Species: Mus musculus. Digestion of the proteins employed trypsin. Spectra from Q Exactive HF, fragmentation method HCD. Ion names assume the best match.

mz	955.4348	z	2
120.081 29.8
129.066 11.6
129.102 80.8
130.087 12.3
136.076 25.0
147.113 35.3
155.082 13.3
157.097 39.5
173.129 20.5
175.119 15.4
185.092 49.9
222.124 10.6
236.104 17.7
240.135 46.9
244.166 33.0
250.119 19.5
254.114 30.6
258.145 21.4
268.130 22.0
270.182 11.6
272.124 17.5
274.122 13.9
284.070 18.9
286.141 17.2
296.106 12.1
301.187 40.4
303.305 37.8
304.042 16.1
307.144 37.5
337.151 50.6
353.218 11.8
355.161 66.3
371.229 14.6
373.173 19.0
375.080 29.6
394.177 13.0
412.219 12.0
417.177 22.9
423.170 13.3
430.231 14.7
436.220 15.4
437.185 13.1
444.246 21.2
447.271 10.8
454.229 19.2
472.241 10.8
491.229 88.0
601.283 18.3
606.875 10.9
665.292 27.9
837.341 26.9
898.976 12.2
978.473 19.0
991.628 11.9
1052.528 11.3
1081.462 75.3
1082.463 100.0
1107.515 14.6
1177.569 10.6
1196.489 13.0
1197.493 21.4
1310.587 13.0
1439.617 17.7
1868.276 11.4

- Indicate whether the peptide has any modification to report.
  Yes. Modification entry: carbamidomethylation on C17.

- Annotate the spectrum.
  147.113	y1
307.144	y2
394.177	y3
491.229	y4
665.292	y6
837.341	y8
1081.462	y10
1196.489	y11
185.092	b2
272.124	b3
373.173	b4
472.241	b5
601.283	b6
129.102	y1-H2O
130.087	y1-NH3
254.114	b3-H2O
355.161	b4-H2O
454.229	b5-H2O
157.097	a2
444.246	a5
268.130	PST-H2O internal
286.141	PST internal
417.177	DPFG internal
120.081	immonium F
1082.463	y10+i

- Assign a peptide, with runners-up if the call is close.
  1. SPSTVELDPFGDSSPSC[+57.0215]K (0.99)

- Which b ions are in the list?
  b2, b3, b4, b5 and b6.

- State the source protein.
  Epsin-3 (Epn3, Q91W69), residues 445 to 462.